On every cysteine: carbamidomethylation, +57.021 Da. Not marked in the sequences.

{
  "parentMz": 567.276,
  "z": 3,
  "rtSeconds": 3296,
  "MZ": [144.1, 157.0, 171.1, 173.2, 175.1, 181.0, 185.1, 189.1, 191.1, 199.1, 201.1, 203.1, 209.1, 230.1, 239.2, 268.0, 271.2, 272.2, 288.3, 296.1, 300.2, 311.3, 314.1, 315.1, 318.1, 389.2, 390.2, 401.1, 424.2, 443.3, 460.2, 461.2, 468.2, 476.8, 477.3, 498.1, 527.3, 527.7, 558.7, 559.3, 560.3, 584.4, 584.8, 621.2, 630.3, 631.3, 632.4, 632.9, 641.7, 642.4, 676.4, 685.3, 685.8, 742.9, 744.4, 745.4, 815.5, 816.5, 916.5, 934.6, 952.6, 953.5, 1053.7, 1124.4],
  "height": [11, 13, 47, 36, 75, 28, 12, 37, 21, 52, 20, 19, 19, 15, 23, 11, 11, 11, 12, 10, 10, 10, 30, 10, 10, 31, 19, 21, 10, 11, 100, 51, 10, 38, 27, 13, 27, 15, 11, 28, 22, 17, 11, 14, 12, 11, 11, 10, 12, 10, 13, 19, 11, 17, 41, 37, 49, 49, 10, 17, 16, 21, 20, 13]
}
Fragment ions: 175.1 y1 +R, 288.3 y2 +I, 389.2 y3 +T, 460.2 y4 +A, 559.3 y5 +V, 630.3 y6 +A, 744.4 y7 +N, 815.5 y8 +A, 952.6 y9 +H, 476.8 y9²⁺, 1053.7 y10 +T, 685.3 y13²⁺ +SDL, 742.9 y14²⁺ +D, 443.3 b8²⁺, 621.2 b12²⁺, 199.1 b2-H2O, 314.1 b3-H2O, 401.1 b4-H2O, 189.1 a2
Plausible peptides: {"ESDSDLTHANAVATIR": 0.99}
Modified residues: none
Intensity explained: 44%
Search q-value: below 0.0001
Organism: Prymnesium parvum
Measured neutral mass: 1698.806 Da
Order not fixed by the main ion series: E1-S2, S4-L6

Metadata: The specimen is from Prymnesium parvum. The sample: strain: 12B1; material: lyophilized cell pellet; extract: tryptic peptides (urea/SDS lysate). The digesting enzyme was trypsin. Acquisition details: instrument Orbitrap Fusion, fragmentation HCD. Fragment m/z values are accurate only to about 0.5.